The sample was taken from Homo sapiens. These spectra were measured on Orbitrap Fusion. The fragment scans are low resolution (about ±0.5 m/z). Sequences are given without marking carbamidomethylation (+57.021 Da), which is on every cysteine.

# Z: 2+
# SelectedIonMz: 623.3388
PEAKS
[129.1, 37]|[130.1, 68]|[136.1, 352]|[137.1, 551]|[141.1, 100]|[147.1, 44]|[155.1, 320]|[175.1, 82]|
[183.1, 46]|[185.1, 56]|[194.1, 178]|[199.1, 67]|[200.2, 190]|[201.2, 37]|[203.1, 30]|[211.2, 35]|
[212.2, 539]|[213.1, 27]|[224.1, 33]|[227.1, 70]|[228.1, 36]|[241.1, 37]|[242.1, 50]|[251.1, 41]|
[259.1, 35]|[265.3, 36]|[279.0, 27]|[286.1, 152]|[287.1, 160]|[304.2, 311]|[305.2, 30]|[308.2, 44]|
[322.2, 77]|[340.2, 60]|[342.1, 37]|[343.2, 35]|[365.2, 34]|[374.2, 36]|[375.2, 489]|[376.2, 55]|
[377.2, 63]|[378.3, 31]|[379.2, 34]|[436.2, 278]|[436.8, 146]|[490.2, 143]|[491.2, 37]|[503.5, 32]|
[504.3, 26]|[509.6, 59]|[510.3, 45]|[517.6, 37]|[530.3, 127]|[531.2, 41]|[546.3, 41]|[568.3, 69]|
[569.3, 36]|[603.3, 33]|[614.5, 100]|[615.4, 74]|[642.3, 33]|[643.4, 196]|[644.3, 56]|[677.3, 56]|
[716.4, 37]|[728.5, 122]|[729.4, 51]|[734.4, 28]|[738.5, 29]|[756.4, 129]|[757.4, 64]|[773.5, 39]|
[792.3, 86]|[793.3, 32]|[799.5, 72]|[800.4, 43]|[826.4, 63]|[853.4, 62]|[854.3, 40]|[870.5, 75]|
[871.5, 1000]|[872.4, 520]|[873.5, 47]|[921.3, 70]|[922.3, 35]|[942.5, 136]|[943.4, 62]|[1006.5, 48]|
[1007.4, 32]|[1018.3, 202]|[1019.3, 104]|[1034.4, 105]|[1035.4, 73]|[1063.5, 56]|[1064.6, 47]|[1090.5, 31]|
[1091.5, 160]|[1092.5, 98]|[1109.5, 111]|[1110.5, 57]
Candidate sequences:
  HR[Label:13C(6)15N(4)]PELIDYGK[Label:13C(6)15N(2)]	99%
Formula: C43[13C]12H86N10[15N]6O16
Calculated monoisotopic mass: 1244.6632 Da
Precursor mass error: -0.2 ppm
Intensity explained: 66%
Bond coverage: 7 of 9
Organism: Homo sapiens
Precursor neutral mass: 1244.663 Da
Fragment assignments:
136.1	Imm-Y
137.1	y1-H2O+
155.1	y1+
194.1	y2-H2O+
212.2	y2+
286.1	b2-H2O+
287.1	b2-NH3+
304.2	b2+
375.2	y3+
376.2	y3+ isotope
436.2	b7++
490.2	y4+
491.2	y4+ isotope
530.3	b4+
531.2	b4+ isotope
603.3	y5+
614.5	precursor-H2O++
643.4	b5+
644.3	b5+ isotope
716.4	y6+
728.5	a6+
738.5	b6-H2O+
756.4	b6+
757.4	b6+ isotope
853.4	b7-H2O+
871.5	b7+
872.4	b7+ isotope
942.5	y8+
943.4	y8+ isotope
1006.5	a8+
1034.4	b8+
1035.4	b8+ isotope
1063.5	a9+
1091.5	b9+
1092.5	b9+ isotope